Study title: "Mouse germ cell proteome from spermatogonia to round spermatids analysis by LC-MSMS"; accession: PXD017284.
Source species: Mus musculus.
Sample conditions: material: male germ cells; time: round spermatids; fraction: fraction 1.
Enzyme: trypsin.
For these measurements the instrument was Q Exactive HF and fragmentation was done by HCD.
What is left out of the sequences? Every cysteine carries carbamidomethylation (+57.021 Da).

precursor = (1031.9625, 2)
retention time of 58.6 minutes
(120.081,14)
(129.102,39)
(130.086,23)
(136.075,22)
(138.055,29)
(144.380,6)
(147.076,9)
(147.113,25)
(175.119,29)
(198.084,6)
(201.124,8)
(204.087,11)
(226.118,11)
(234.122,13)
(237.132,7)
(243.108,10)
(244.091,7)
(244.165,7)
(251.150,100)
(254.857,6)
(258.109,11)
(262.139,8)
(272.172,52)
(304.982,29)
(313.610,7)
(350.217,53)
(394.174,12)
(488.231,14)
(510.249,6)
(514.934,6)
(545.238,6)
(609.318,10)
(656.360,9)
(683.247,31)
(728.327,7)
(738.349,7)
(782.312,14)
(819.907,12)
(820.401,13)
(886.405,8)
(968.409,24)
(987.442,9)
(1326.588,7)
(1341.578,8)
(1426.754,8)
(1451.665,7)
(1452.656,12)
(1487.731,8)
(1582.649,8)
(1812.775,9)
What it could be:
  LHVMQEELDSVVCECSK [99%]
Monoisotopic mass: 2061.9169 Da; Error: -3.1 ppm; From protein: Testis-expressed protein 9 (Tex9, Q9D845); Species: Mus musculus
Ion assignments: 147.11 -> y1; 394.17 -> y3; 683.25 -> y5; 782.31 -> y6; 968.41 -> y8; 1582.65 -> y13; 1812.78 -> y15; 251.15 -> b2; 350.22 -> b3; 609.32 -> b5; 738.35 -> b6; 129.10 -> y1-H2O; 130.09 -> y1-NH3